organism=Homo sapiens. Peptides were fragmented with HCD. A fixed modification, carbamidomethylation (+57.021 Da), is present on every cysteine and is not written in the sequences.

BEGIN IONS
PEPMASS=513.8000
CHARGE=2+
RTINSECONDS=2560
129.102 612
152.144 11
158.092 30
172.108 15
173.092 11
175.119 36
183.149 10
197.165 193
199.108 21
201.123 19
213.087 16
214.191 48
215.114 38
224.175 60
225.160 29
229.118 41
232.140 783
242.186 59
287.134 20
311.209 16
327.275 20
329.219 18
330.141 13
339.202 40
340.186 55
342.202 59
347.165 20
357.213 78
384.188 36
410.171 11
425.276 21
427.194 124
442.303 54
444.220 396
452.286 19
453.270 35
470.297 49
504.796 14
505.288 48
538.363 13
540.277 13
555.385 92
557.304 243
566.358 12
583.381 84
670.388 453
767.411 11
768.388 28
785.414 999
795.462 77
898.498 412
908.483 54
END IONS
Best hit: KIDLLPDGR, very strong
Mods: none | Elemental formula: C45H79N13O14 | Calculated monoisotopic mass: 1025.5869 Da | Precursor error: -1.5 ppm | Explained intensity: 81% | Species: Homo sapiens
Marked peaks: 158.092 [y1-NH3+] | 175.119 [y1+] | 201.123 [internal ID-CO] | 213.087 [internal PD] | 214.191 [a2+] | 215.114 [y2-NH3+] | 224.175 [b2-H2O+] | 225.160 [b2-NH3+] | 229.118 [internal ID] | 232.140 [y2+] | 242.186 [b2+] | 329.219 [a3+] | 330.141 [y3-NH3+] | 339.202 [b3-H2O+] | 340.186 [b3-NH3+] | 342.202 [internal IDL] | 347.165 [y3+] | 357.213 [b3+] | 427.194 [y4-NH3+] | 442.303 [a4+] | 444.220 [y4+] | 452.286 [b4-H2O+] | 453.270 [b4-NH3+] | 470.297 [b4+] | 504.796 [parent-H2O++] | 505.288 [parent-NH3++] | 540.277 [y5-NH3+] | 555.385 [a5+] | 557.304 [y5+] | 566.358 [b5-NH3+] | 583.381 [b5+] | 670.388 [y6+] | 767.411 [y7-H2O+] | 768.388 [y7-NH3+] | 785.414 [y7+] | 795.462 [b7+] | 898.498 [y8+]